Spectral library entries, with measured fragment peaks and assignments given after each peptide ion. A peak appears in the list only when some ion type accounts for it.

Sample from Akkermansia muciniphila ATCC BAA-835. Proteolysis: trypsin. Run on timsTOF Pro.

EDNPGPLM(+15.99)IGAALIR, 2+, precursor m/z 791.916
{245.073, 2.1%} (b2)
{359.121, 2.3%} (b3)
{431.230, 1.7%} (internal LM(+15.99)IG)
{472.319, 2.6%} (y4)
{513.194, 3.8%} (b5)
{600.378, 22.1%} (y6)
{661.373, 2.1%} (y13-NH3^2)
{713.461, 12.2%} (y7)
{759.914, 1.7%} (prec-CH4SO^2)
{782.904, 11.3%} (prec-H2O^2)
{783.416, 14.7%} (prec-NH3^2)
{852.346, 3.3%} (b8-H2O)
{860.499, 6.8%} (y8)
{1224.711, 100.0%} (y12)
{1338.756, 19.4%} (y13)
{1582.822, 69.8%} (prec)
Reliability: 99%

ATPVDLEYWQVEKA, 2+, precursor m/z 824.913
{312.156, 2.2%} (internal PVD)
{341.217, 1.1%} (a4)
{347.189, 1.3%} (y3)
{369.208, 1.3%} (b4)
{425.239, 1.1%} (internal PVDL)
{446.259, 4.7%} (y4)
{554.278, 4.3%} (internal PVDLE)
{574.317, 3.7%} (y5)
{579.310, 1.0%} (b6-H2O)
{597.321, 3.2%} (b6)
{717.342, 3.0%} (internal PVDLEY)
{726.362, 3.2%} (b7)
{760.396, 4.2%} (y6)
{889.428, 1.4%} (b8)
{923.459, 4.7%} (y7)
{1052.503, 3.7%} (y8)
{1280.613, 2.4%} (y10)
{1458.705, 4.4%} (y12-H2O)
{1476.731, 100.0%} (y12)
{1577.782, 3.1%} (y13)
{1648.821, 12.9%} (prec)
Reliability: 99%

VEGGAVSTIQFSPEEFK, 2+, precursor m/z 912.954
{286.139, 2.7%} (b3)
{315.130, 4.5%} (internal EGGA)
{386.201, 10.7%} (a5)
{396.184, 3.6%} (b5-H2O)
{414.195, 33.2%} (b5)
{485.272, 10.9%} (a6)
{513.264, 30.7%} (b6)
{572.296, 3.0%} (a7)
{582.287, 5.7%} (b7-H2O)
{600.295, 8.6%} (b7)
{649.314, 42.1%} (y5)
{683.331, 12.5%} (b8-H2O)
{697.344, 4.5%} (y12-H2O^2)
{701.348, 9.7%} (b8)
{736.344, 39.3%} (y6)
{770.382, 4.7%} (y14^2)
{796.414, 13.4%} (b9-H2O)
{798.896, 7.6%} (y15^2)
{814.423, 17.6%} (b9)
{883.424, 7.4%} (y7)
{903.944, 4.9%} (prec-H2O^2)
{1011.486, 4.4%} (y8)
{1071.532, 2.9%} (b11-H2O)
{1124.551, 10.2%} (y9)
{1312.658, 5.5%} (y11)
{1824.899, 100.0%} (prec)
Reliability: 99%